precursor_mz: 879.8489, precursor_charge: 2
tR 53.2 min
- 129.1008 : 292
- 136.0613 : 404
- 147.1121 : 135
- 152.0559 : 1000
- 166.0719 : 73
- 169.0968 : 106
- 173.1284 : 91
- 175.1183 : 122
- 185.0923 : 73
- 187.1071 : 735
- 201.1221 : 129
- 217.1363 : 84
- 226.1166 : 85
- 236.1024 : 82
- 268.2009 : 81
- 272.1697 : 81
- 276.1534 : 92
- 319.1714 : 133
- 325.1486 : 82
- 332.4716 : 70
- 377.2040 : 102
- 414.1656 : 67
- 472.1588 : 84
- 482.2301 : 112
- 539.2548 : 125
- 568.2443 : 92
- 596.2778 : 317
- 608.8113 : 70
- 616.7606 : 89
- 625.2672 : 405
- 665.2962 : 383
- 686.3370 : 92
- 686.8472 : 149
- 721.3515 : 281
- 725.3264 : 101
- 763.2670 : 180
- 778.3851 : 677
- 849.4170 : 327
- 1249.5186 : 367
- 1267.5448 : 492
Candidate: IS[Phospho]IGGGSC[Carbamidomethyl]AIS[Phospho]GGYGSR 0.80 or ISIGGGS[Phospho]C[Carbamidomethyl]AIS[Phospho]GGYGSR 0.15
Same sequence; the site is what is uncertain.
Measured neutral mass: 1757.683 Da
Ions assigned (top candidate): 175.1183 [y1], 319.1714 [y3], 482.2301 [y4], 539.2548 [y5], 596.2778 [y6], 763.2670 [y7], 665.2962 [y7-H3PO4], 778.3851 [y8-H3PO4], 849.4170 [y9-H3PO4], 1267.5448 [y14-H3PO4]

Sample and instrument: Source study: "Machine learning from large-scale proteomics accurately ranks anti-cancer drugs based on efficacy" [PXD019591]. The sample is from Homo sapiens. The sample: material: cancer cell line. enzyme=trypsin. The measurements were made on Q Exactive Plus.